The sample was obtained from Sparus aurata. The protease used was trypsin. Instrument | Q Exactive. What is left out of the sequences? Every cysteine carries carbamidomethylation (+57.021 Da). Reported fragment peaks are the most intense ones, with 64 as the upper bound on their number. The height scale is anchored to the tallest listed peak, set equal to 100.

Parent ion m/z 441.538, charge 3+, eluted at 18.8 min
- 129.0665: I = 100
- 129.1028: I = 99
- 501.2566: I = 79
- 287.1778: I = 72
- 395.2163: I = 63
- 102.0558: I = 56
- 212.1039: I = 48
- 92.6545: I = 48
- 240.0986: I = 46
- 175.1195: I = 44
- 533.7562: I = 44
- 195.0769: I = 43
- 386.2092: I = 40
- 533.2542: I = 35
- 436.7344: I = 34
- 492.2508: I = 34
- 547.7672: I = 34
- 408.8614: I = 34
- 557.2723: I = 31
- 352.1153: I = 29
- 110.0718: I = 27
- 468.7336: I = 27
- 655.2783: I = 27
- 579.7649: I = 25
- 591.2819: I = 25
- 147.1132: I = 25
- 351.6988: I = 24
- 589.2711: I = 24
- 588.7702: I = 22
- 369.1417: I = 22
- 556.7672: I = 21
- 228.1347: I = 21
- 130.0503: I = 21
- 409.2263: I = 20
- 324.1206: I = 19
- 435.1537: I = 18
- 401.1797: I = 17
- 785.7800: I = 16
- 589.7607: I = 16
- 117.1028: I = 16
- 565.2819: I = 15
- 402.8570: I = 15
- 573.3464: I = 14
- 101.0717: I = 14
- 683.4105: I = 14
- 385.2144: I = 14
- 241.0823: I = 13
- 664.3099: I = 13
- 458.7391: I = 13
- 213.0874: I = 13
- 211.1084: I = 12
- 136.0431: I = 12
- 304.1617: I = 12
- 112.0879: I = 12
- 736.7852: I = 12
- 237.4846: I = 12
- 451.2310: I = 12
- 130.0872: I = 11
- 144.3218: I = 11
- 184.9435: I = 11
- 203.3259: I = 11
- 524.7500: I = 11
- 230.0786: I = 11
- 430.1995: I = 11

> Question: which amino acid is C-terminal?
Residue: arginine (R).

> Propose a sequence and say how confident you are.
EQEM(+15.99)SELRER
Est. probability: 99%

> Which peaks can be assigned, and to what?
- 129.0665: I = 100 [unknown]
- 129.1028: I = 99 [unknown]
- 501.2566: I = 79 [y8-CH4SO^2]
- 287.1778: I = 72 [y4^2]
- 395.2163: I = 63 [y6^2]
- 102.0558: I = 56 [a1]
- 212.1039: I = 48 [unknown]
- 92.6545: I = 48 [unknown]
- 240.0986: I = 46 [b2-H2O]
- 175.1195: I = 44 [y1]
- 533.7562: I = 44 [y8^2 iso1]
- 195.0769: I = 43 [unknown]
- 386.2092: I = 40 [y6-H2O^2]
- 533.2542: I = 35 [y8^2]
- 436.7344: I = 34 [y7-CH4SO^2]
- 492.2508: I = 34 [unknown]
- 547.7672: I = 34 [unknown]
- 408.8614: I = 34 [unknown]
- 557.2723: I = 31 [unknown]
- 352.1153: I = 29 [unknown]
- 110.0718: I = 27 [unknown]
- 468.7336: I = 27 [y7^2]
- 655.2783: I = 27 [unknown]
- 579.7649: I = 25 [unknown]
- 591.2819: I = 25 [unknown]
- 147.1132: I = 25 [unknown]
- 351.6988: I = 24 [y5^2]
- 589.2711: I = 24 [y9-NH3^2 iso1]
- 588.7702: I = 22 [y9-NH3^2]
- 369.1417: I = 22 [b3-H2O]
- 556.7672: I = 21 [unknown]
- 228.1347: I = 21 [unknown]
- 130.0503: I = 21 [unknown]
- 409.2263: I = 20 [unknown]
- 324.1206: I = 19 [unknown]
- 435.1537: I = 18 [unknown]
- 401.1797: I = 17 [unknown]
- 785.7800: I = 16 [unknown]
- 589.7607: I = 16 [unknown]
- 117.1028: I = 16 [unknown]
- 565.2819: I = 15 [unknown]
- 402.8570: I = 15 [unknown]
- 573.3464: I = 14 [y4]
- 101.0717: I = 14 [imm(Q)]
- 683.4105: I = 14 [unknown]
- 385.2144: I = 14 [unknown]
- 241.0823: I = 13 [b2-NH3]
- 664.3099: I = 13 [unknown]
- 458.7391: I = 13 [unknown]
- 213.0874: I = 13 [unknown]
- 211.1084: I = 12 [unknown]
- 136.0431: I = 12 [unknown]
- 304.1617: I = 12 [y2]
- 112.0879: I = 12 [imm(R-NH3)]
- 736.7852: I = 12 [unknown]
- 237.4846: I = 12 [unknown]
- 451.2310: I = 12 [unknown]
- 130.0872: I = 11 [unknown]
- 144.3218: I = 11 [unknown]
- 184.9435: I = 11 [unknown]
- 203.3259: I = 11 [unknown]
- 524.7500: I = 11 [unknown]
- 230.0786: I = 11 [unknown]
- 430.1995: I = 11 [unknown]

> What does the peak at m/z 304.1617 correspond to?
Assignment for m/z 304.1617: y2, i.e. the last 2 residues (ER), charge 1+.

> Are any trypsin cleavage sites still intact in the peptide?
The missed-cleavage count is 1, with no cut after R8.

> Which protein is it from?
Lamin B2 (LMNB2, A0A671Y1Y3), residues 368 to 377.

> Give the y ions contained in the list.
y1, y2, y4, y5, y6, y7 and y8.